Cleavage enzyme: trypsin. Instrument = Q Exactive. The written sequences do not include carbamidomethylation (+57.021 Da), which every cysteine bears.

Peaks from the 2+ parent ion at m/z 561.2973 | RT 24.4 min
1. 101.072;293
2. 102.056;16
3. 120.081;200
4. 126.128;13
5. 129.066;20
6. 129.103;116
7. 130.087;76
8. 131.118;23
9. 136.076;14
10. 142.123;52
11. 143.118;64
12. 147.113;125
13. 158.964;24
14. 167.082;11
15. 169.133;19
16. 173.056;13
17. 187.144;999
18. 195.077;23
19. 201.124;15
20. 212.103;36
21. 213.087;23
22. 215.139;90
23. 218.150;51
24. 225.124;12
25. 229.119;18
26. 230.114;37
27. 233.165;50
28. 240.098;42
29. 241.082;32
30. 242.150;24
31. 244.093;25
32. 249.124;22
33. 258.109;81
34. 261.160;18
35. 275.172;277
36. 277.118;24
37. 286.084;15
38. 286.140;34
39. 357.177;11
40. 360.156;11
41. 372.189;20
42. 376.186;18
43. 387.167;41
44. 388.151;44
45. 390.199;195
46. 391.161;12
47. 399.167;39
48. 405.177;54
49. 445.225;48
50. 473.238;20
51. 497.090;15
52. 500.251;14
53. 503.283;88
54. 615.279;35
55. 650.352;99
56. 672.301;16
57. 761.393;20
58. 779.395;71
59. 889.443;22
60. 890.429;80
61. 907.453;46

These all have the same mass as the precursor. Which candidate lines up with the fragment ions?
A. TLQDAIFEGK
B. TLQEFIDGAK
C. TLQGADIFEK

B, which is TLQEFIDGAK.

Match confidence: 99%
Matched peaks: {"a2": 187.144, "Q immonium": 101.072, "y3": 275.172, "F immonium": 120.081, "y4": 390.199, "y1": 147.113, "y1-H2O": 129.103, "y6": 650.352, "b2": 215.139, "y5": 503.283, "QE internal": 258.109, "y8-NH3": 890.429, "y1-NH3": 130.087, "y7": 779.395, "QEF internal": 405.177, "y2": 218.150, "FI-CO internal": 233.165, "y8-H2O++": 445.225, "y8": 907.453, "QE-H2O internal": 240.098, "QEF-H2O internal": 387.167, "QE-CO internal": 230.114, "IDG internal": 286.140, "DGA internal": 244.093, "LQ internal": 242.150, "EF internal": 277.118, "y8-H2O": 889.443, "EF-CO internal": 249.124, "GA internal": 129.066, "y4-H2O": 372.189, "FID internal": 376.186, "FI internal": 261.160, "ID internal": 229.119, "E immonium": 102.056, "y2-NH3": 201.124, "DG internal": 173.056, "IDGA internal": 357.177}